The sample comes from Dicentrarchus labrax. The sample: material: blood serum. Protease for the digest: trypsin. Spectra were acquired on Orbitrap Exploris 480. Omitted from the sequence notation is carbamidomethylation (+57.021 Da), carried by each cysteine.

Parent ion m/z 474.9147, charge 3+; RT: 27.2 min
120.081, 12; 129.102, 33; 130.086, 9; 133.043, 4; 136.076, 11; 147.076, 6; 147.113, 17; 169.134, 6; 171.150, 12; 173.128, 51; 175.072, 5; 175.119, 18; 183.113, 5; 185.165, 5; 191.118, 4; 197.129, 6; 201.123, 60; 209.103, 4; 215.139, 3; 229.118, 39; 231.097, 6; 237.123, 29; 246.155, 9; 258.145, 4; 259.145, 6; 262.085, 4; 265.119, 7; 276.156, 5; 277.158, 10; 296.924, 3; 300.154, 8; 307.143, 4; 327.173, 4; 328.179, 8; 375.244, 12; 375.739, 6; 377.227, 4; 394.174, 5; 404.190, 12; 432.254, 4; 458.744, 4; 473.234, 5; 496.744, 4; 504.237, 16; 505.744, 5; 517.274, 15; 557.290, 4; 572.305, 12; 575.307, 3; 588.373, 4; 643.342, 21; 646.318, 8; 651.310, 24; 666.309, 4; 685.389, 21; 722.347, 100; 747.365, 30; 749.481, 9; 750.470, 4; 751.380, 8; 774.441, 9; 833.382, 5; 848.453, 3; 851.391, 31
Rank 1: HPRPSPPFLSCK - 0.90
Molecular formula: C64H99N19O16S
Theoretical neutral mass: 1421.7238 Da
Bond coverage: 7 of 11
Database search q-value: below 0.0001
From protein: complement subcomponent C1r (A0A8C4GRT1)
Taxon: Dicentrarchus labrax
Observed mass: 1421.722 Da
Annotated peaks:
120.081, 12 Imm-F; 129.102, 33 y1-H2O; 130.086, 9 y1-NH3; 133.043, 4 Imm-C(cam); 136.076, 11 n/a; 147.076, 6 n/a; 147.113, 17 y1; 169.134, 6 n/a; 171.150, 12 n/a; 173.128, 51 n/a; 175.072, 5 n/a; 175.119, 18 n/a; 183.113, 5 n/a; 185.165, 5 n/a; 191.118, 4 n/a; 197.129, 6 n/a; 201.123, 60 n/a; 209.103, 4 n/a; 215.139, 3 n/a; 229.118, 39 n/a; 231.097, 6 n/a; 237.123, 29 n/a; 246.155, 9 n/a; 258.145, 4 n/a; 259.145, 6 n/a; 262.085, 4 n/a; 265.119, 7 n/a; 276.156, 5 n/a; 277.158, 10 n/a; 296.924, 3 n/a; 300.154, 8 n/a; 307.143, 4 y2; 327.173, 4 n/a; 328.179, 8 n/a; 375.244, 12 n/a; 375.739, 6 n/a; 377.227, 4 n/a; 394.174, 5 y3; 404.190, 12 n/a; 432.254, 4 n/a; 458.744, 4 b8^2; 473.234, 5 n/a; 496.744, 4 n/a; 504.237, 16 n/a; 505.744, 5 n/a; 517.274, 15 n/a; 557.290, 4 b5-H2O; 572.305, 12 n/a; 575.307, 3 b5; 588.373, 4 n/a; 643.342, 21 y11^2; 646.318, 8 n/a; 651.310, 24 n/a; 666.309, 4 n/a; 685.389, 21 n/a; 722.347, 100 n/a; 747.365, 30 n/a; 749.481, 9 n/a; 750.470, 4 n/a; 751.380, 8 y6; 774.441, 9 n/a; 833.382, 5 n/a; 848.453, 3 n/a; 851.391, 31 n/a